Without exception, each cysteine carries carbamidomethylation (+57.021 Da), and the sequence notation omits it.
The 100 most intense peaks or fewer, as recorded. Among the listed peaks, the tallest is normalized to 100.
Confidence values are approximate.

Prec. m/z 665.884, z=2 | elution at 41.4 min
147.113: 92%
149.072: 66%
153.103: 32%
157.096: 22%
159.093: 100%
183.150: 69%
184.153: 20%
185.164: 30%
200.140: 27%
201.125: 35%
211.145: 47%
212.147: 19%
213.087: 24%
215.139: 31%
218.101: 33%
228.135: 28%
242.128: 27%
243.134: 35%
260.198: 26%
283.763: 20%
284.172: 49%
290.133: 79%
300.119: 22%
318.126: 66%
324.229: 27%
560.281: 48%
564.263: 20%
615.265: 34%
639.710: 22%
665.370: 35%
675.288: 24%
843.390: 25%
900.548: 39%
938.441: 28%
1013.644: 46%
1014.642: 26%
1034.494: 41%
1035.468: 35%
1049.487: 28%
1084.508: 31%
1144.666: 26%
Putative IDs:
1) WMINSLNVILK: 99%
Mods: none
Order not shown by the fragments: N4-I9
Peak assignments: immonium W 159.09, y(1) 147.11, a(2) 290.13, b(2) 318.13, y(9) 1013.64, y(8) 900.55, b(5)-NH3 615.27, y(2) 260.20, y(10) 1144.67, y(9) isotope 1014.64, b(2)-H2O 300.12

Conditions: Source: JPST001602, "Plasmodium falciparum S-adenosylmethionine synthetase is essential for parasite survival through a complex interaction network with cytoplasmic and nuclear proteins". Recorded for this sample: organism: Plasmodium falciparum; strain: NF54; extract: streptavidin pull-down of biotinylated proteins; method: nanoLC-MS/MS Orbitrap Exploris 480 DDA positive mode. The proteins were cleaved with trypsin. The method of fragmentation was HCD.